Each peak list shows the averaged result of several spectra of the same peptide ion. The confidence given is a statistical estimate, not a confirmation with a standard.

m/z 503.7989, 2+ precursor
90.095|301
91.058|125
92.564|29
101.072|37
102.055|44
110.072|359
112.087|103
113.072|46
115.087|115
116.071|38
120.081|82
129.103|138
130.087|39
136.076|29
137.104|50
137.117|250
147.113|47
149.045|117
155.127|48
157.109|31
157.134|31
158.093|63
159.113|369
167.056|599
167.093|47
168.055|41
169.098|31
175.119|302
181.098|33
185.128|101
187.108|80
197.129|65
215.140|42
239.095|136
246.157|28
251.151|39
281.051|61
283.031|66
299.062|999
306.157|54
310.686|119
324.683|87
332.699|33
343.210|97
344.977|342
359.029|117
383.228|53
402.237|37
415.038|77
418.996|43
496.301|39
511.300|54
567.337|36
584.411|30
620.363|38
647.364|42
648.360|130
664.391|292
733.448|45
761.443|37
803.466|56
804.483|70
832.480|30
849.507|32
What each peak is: 159.113 -> a2+, 110.072 -> imm H, 175.119 -> y1+, 664.391 -> y6+, 648.360 -> b6+, 112.087 -> imm R-NH3, 343.210 -> b3+, 324.683 -> b6++, 187.108 -> b2+, 804.483 -> a8+, 158.093 -> y1-NH3+, 803.466 -> y7-NH3+, 511.300 -> b5+, 306.157 -> PAH internal, 733.448 -> a7+, 647.364 -> y6-NH3+, 496.301 -> y4+, 620.363 -> a6+, 402.237 -> y7-NH3++, 761.443 -> b7+, 567.337 -> y5+, 332.699 -> y6++, 169.098 -> b2-H2O+, 157.109 -> y1-H2O+, 832.480 -> b8+, 246.157 -> y2+
ID: SVRPAHLAR
Match probability: 99%
PTMs: none
Calculated mass: 1005.5832 Da
Share of listed intensity explained: 36%
Cleavages seen: 7 of 8
From protein: Protein YciI (yciI, P0AB55)
Residues: 19-27
Taxon: Escherichia coli

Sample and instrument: The material is from Escherichia coli. Fragmentation used: HCD.